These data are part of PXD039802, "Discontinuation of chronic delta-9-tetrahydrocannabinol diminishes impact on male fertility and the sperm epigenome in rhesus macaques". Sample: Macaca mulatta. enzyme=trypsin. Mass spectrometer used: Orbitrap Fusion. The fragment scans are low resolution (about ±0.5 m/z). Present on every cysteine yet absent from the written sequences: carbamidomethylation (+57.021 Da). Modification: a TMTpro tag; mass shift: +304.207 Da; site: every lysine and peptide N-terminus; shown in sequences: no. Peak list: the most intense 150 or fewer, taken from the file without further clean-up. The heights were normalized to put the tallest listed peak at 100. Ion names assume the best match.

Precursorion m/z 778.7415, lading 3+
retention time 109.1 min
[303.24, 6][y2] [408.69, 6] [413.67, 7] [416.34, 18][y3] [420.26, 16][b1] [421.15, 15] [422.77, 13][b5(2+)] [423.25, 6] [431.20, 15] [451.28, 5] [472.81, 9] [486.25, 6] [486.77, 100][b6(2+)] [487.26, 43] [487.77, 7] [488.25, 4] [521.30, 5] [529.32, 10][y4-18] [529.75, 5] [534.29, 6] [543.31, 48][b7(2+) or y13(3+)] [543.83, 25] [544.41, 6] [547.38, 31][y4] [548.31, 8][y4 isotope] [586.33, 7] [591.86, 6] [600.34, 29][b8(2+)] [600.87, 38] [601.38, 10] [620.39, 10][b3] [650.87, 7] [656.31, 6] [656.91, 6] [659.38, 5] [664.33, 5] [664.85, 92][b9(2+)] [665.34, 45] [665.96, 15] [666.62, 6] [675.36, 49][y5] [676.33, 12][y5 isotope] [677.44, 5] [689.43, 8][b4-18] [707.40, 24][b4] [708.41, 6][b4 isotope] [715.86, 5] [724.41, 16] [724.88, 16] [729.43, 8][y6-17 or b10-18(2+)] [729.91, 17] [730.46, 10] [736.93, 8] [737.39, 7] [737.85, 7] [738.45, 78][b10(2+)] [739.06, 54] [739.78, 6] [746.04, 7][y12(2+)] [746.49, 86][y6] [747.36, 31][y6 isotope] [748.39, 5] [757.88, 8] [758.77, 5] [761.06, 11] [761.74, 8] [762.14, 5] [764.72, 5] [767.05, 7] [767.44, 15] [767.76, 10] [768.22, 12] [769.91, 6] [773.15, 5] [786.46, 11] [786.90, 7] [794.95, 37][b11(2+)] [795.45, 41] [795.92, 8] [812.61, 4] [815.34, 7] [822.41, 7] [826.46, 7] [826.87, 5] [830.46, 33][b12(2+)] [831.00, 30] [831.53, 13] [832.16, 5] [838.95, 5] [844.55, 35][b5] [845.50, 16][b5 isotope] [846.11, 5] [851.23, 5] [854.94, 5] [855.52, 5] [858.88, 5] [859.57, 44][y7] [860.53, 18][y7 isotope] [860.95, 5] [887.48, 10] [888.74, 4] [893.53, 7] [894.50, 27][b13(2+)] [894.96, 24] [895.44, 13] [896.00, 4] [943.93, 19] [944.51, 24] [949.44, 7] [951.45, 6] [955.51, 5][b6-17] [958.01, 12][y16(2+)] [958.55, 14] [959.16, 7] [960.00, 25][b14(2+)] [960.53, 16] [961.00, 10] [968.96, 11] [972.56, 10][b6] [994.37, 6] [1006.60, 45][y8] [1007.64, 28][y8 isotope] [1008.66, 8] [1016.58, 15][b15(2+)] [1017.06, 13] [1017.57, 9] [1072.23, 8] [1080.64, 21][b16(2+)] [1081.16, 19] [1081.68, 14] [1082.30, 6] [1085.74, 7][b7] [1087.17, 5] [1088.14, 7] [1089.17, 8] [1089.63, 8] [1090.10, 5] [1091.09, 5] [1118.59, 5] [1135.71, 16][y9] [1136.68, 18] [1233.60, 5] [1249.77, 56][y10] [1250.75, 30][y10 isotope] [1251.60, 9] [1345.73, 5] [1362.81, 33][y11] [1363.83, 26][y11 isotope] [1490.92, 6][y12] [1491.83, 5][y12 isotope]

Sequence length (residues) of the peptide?
Length: 17 residues.

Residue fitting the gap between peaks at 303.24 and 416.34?
The gap is 113.10, which matches leucine or isoleucine (L/I), residue mass 113.08.

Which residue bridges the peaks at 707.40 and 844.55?
The peaks are 137.15 apart, matching histidine (H) with residue mass 137.06.

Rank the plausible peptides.
DLSSHQLNEFLAQMLQR
Confidence in the match: firm, 99%

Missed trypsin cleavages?
Zero.

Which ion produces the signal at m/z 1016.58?
Ion b15(2+) is the peak at m/z 1016.58: the first 15 residues (DLSSHQLNEFLAQML), charge 2+.

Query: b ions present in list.
b1, b3, b4, b5, b6, b7, b8, b9, b10, b11, b12, b13, b14, b15 and b16.

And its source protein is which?
Leukotriene A(4) hydrolase (LTA4H, I0FLC3), residues 494 to 510; the same sequence is also encoded elsewhere (other genes: 1).